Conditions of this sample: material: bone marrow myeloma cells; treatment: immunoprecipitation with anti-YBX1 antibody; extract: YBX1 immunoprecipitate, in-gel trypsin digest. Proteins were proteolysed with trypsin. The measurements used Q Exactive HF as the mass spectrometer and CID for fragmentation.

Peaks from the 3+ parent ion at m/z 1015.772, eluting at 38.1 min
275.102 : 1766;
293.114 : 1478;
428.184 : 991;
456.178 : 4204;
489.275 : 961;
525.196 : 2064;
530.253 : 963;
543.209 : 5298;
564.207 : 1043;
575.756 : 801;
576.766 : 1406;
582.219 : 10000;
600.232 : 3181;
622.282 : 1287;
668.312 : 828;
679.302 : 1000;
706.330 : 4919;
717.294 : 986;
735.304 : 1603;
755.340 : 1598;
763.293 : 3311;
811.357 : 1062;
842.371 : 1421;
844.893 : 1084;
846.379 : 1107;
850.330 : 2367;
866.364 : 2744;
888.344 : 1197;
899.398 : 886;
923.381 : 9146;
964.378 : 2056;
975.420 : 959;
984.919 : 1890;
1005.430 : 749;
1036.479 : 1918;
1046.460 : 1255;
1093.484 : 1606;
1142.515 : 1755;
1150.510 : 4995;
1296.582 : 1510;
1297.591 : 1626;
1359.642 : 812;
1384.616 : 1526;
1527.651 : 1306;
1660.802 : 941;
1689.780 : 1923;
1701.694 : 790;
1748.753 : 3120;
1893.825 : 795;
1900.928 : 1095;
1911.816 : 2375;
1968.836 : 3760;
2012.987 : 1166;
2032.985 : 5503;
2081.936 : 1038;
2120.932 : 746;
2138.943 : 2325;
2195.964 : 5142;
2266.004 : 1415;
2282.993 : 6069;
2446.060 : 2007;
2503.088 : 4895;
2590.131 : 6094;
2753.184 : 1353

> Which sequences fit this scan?
(ac)-SYYSGYSGGLGYGYGSSFGGLGC(cam)GC(cam)NSIR, probability 99%

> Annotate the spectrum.
582.219 b5-H2O
923.381 y8
2590.131 y26
2282.993 y23
543.209 b4
2195.964 y22
1150.510 y11
706.330 y6
2503.088 y25
456.178 b3
1968.836 y19
763.293 b6
600.232 b5
1748.753 y17
866.364 y7
1911.816 y18
850.330 b7
2138.943 y21
525.196 b4-H2O
964.378 b9
2446.060 y24
1036.479 y9
984.919 y19^2
275.102 b2-H2O
1297.591 y12
1093.484 y10
735.304 a6
1384.616 y13
293.114 b2
2753.184 y27
846.379 y16^2
2081.936 y20
428.184 a3
489.275 y4
575.756 y11^2
1893.825 y18-H2O
2120.932 y21-H2O

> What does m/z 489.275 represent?
m/z 489.275 is labelled y4, which refers to the last 4 residues (NSIR), charge 1+.

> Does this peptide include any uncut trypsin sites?
No missed sites.